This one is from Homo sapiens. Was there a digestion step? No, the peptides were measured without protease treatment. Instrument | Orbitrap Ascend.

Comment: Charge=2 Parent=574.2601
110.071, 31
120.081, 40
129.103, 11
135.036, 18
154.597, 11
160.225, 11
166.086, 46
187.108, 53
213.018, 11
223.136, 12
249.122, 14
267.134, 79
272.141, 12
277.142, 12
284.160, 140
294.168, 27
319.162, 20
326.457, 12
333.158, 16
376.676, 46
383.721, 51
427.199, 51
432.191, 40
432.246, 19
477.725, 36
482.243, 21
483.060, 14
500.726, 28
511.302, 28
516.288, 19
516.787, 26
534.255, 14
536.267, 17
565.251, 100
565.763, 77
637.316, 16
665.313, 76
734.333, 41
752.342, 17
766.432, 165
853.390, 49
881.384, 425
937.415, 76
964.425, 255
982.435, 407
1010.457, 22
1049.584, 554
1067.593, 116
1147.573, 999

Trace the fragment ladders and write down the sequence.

With m/z 574.2601 and charge 2+, the precursor has a neutral mass of 1146.506 Da.

For the y series, read from the C-terminus and start from water plus a proton (19.018):
y1 166.086: +147.068 = F
y2 267.134: +101.048 = T
y? 1010.457: +743.323 = an open gap
How far from the last y ion to MH+? 137.06 = H

Start at 1.007 (a proton) and follow the b series from the N-terminus:
b2 294.168: +293.161 = a gap that fits H + R (order open)
b? 536.267: +242.099 = a gap that fits N + Q (order open)
b? 665.313: +129.046 = E
b? 752.342: +87.029 = S
b? 881.384: +129.042 = E
b? 982.435: +101.051 = T
Gap between the last b ion and the whole peptide (MH+, less water): 147.07 = F

Joining the ladders at b 294.168 and y 1010.457: 156.10 = R

The steps fix HR(242.099 Da)ESETF, where a mass stands for residues that they leave open.

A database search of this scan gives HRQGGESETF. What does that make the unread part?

Gap 242.099 -> QGG (242.102)
The whole peptide comes to 1146.505 Da, against 1146.506 measured.

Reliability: high
Explained peaks: imm H = 110.071 | imm F = 120.081 | y(1) = 166.086 | y(2)-H2O = 249.122 | y(2) = 267.134 | b(2)-NH3 = 277.142 | b(2) = 294.168 | b(6)²⁺ = 333.158 | b(7)²⁺ = 376.676 | b(8)-H2O²⁺ = 432.191 | b(5) = 536.267 | parent-H2O²⁺ = 565.251 | a(6) = 637.316 | b(6) = 665.313 | b(7)-H2O = 734.333 | b(7) = 752.342 | a(8) = 853.390 | b(8) = 881.384 | b(9)-H2O = 964.425 | b(9) = 982.435 | y(9) = 1010.457